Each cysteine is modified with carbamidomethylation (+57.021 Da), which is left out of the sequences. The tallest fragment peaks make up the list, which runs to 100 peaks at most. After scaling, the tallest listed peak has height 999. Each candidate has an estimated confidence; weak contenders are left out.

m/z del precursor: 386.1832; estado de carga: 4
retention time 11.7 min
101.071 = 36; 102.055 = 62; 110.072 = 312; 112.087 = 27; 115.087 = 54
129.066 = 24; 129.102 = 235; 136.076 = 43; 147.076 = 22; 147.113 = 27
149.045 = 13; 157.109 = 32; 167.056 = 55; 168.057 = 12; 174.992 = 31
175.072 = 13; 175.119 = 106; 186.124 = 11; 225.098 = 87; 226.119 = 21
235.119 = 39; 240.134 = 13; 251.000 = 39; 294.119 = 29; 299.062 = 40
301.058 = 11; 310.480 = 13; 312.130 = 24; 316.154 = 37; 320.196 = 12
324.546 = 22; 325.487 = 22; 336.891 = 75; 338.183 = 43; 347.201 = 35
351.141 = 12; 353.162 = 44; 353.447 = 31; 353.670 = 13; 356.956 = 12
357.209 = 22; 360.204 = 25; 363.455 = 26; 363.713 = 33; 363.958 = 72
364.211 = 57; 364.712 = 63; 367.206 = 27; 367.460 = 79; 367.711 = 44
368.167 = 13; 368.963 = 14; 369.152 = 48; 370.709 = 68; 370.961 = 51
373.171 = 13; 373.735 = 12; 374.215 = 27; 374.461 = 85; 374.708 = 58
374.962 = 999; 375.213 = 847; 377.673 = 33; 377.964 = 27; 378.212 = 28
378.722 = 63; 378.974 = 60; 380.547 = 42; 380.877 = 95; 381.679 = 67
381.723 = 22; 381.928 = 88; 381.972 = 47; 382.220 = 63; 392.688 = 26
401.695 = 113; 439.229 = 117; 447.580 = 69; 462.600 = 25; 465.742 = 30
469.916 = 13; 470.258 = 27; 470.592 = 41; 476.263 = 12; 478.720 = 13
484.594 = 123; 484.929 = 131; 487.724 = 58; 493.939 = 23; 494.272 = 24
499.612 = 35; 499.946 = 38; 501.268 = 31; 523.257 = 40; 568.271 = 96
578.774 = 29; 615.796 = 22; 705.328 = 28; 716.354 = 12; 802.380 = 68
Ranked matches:
1. HSSGQDKPHETYR (confident, 99%)
Modifications: none | Chemical formula: C64H96N22O23 | Calculated mass: 1540.7019 Da | Mass error: +1.2 ppm | Matched intensity: 26% | Protein: General transcription factor 3C polypeptide 1 (GTF3C1, Q12789) | Protein positions: 601-613 | Species: Homo sapiens | Order not shown by the fragments: H1-S2
Marked peaks: y1 (175.119), y2 (338.183), y3 (439.229), y4 (568.271), y5 (705.328), y6 (802.380), y6²⁺ (401.695), y7²⁺ (465.742), y8²⁺ (523.257), y10²⁺ (615.796), b2 (225.098), b3 (312.130), b4 (369.152), b9²⁺ (487.724), b9³⁺ (325.487), y1-H2O (157.109), y6-H2O²⁺ (392.688), y9-NH3²⁺ (578.774), b3-H2O (294.119), b4-H2O (351.141), b9-H2O²⁺ (478.720), precursor-H2O⁴⁺ (381.679), precursor-NH3⁴⁺ (381.928), immonium Q (101.071), immonium E (102.055), immonium H (110.072), immonium R-NH3 (112.087), immonium Y (136.076)

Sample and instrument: Sample from Homo sapiens. Conditions of this sample: strain: HEK293T; medium: DMEM with 10% fetal calf serum and 2 mM glutamine; method: Q Exactive, HCD, label-free. Proteolysis was carried out with trypsin. Tandem mass spectra were obtained by HCD.